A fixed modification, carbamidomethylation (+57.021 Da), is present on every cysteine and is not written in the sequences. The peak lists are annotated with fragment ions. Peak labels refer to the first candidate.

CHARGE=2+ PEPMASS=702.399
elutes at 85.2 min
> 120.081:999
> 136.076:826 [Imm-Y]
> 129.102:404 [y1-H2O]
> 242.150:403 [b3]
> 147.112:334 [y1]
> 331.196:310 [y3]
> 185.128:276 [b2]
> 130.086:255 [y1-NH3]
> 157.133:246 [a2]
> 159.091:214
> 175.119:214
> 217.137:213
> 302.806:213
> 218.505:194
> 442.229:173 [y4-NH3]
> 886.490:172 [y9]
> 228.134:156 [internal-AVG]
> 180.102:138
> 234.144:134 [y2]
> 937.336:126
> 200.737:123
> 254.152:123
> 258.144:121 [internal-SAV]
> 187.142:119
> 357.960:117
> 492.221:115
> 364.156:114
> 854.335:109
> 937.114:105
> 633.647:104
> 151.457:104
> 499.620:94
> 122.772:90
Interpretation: IAGYLSAVGIQPSK
ID confidence: 90%
PTMs: none; Elemental formula: C64H106N16O19; Matched intensity: 51%; Backbone bonds with an ion: 6 of 13; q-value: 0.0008; Protein: Plasmid-related membrane protein (PMI2454, B4EWS1); Protein positions: 61-74; Species: Proteus mirabilis; Observed mass: 1402.783 Da; Order not shown by the fragments: I1-A2, Y4-L5, S6-Q11

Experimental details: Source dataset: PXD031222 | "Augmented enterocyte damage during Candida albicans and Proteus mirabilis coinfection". Species listed for the study: Candida albicans and Proteus mirabilis HI4320. Recorded for this sample: strain: HI4320; medium: KBM cell culture medium; treatment: none (unconditioned medium); time: 5 h. The proteins had been digested by trypsin. Instrument: Q Exactive HF.